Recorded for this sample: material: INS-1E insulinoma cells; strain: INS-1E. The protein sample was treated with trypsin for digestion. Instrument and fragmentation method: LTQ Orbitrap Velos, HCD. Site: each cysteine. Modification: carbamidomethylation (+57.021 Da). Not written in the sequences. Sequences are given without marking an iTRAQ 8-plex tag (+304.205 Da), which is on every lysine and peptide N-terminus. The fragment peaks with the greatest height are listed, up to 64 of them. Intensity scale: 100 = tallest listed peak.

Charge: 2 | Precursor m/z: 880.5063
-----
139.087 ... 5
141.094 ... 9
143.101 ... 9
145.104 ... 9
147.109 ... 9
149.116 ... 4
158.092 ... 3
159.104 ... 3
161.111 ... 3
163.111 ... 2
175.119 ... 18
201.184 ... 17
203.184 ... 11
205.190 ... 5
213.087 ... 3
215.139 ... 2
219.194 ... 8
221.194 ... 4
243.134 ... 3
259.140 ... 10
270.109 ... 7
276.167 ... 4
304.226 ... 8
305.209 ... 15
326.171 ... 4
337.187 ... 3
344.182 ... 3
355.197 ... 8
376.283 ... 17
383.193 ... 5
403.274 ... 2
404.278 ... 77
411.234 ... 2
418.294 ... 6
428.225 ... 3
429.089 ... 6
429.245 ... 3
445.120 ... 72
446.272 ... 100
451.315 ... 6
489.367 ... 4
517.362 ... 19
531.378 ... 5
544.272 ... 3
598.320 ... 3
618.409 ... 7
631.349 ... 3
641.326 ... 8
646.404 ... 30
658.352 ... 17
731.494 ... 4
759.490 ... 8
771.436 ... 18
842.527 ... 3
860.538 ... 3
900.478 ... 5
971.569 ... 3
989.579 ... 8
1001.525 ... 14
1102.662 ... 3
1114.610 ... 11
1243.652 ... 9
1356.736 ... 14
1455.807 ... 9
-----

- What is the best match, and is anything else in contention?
  VLEITELPDGITR (confidence 99%)

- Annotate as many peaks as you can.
  158.092 y(1)-17
175.119 y(1)
213.087 internal PD
215.139 internal IT
243.134 internal LE
259.140 y(2)-17
270.109 internal PDG
276.167 y(2)
305.209 whole tag
326.171 internal LPD
344.182 internal EIT
376.283 a(1)
383.193 internal LPDG
404.278 b(1)
429.245 y(4)-17
446.272 y(4)
489.367 a(2)
517.362 b(2)
544.272 y(5)-17
618.409 a(3)
641.326 y(6)-17
646.404 b(3)
658.352 y(6)
731.494 a(4)
759.490 b(4)
771.436 y(7)
842.527 b(5)-18
860.538 b(5)
900.478 y(8)
971.569 b(6)-18
989.579 b(6)
1001.525 y(9)
1102.662 b(7)
1114.610 y(10)
1243.652 y(11)
1356.736 y(12)

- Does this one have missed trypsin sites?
  Missed cleavages: none.